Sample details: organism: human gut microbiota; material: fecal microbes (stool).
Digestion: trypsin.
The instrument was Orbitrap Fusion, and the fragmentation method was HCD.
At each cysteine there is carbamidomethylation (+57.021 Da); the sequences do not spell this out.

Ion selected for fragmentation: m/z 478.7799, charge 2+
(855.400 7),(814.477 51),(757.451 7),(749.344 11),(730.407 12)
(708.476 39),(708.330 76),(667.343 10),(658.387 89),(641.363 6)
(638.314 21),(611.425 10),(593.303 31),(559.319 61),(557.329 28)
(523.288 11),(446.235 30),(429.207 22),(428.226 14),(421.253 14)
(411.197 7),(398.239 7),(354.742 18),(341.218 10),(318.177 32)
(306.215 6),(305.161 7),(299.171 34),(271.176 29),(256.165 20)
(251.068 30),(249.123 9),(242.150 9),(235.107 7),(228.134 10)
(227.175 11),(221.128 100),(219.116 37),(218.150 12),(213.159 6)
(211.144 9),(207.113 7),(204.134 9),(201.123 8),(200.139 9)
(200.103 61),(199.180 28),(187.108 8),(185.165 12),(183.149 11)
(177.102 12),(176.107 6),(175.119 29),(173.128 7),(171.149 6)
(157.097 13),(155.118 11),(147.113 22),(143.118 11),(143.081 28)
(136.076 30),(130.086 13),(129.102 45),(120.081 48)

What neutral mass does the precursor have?
Multiplying (m/z − 1.00728) by 2 gives a neutral mass of 955.545 Da.

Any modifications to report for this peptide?
Yes. What should be reported: carbamylation on the N-terminus.

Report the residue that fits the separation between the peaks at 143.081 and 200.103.
A residue mass of 57.021, that of glycine (G), matches the observed gap of 57.022.

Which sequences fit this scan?
(carb)-VGVVIQNGK (confidence 0.90)

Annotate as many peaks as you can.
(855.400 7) ?,(814.477 51) y8,(757.451 7) y7,(749.344 11) ?,(730.407 12) ?
(708.476 39) ?,(708.330 76) ?,(667.343 10) ?,(658.387 89) y6,(641.363 6) y6-NH3
(638.314 21) ?,(611.425 10) ?,(593.303 31) ?,(559.319 61) y5,(557.329 28) ?
(523.288 11) ?,(446.235 30) y4,(429.207 22) y4-NH3,(428.226 14) y4-H2O,(421.253 14) ?
(411.197 7) ?,(398.239 7) b4,(354.742 18) ?,(341.218 10) VIQ internal,(318.177 32) y3
(306.215 6) ?,(305.161 7) ?,(299.171 34) b3,(271.176 29) a3,(256.165 20) GVV internal
(251.068 30) ?,(249.123 9) ?,(242.150 9) ?,(235.107 7) ?,(228.134 10) ?
(227.175 11) ?,(221.128 100) ?,(219.116 37) ?,(218.150 12) ?,(213.159 6) ?
(211.144 9) ?,(207.113 7) ?,(204.134 9) y2,(201.123 8) ?,(200.139 9) ?
(200.103 61) b2,(199.180 28) ?,(187.108 8) y2-NH3,(185.165 12) ?,(183.149 11) ?
(177.102 12) ?,(176.107 6) ?,(175.119 29) ?,(173.128 7) ?,(171.149 6) ?
(157.097 13) ?,(155.118 11) ?,(147.113 22) y1,(143.118 11) ?,(143.081 28) b1
(136.076 30) ?,(130.086 13) y1-NH3,(129.102 45) y1-H2O,(120.081 48) ?

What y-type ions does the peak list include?
y1, y2, y3, y4, y5, y6, y7 and y8.

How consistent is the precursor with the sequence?
The m/z should be 478.7798 in theory, so the error is +0.2 ppm.

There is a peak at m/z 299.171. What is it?
mz=299.171; ion=b3; description=the first 3 residues (VGV), charge 1+

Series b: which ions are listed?
b1, b2, b3 and b4.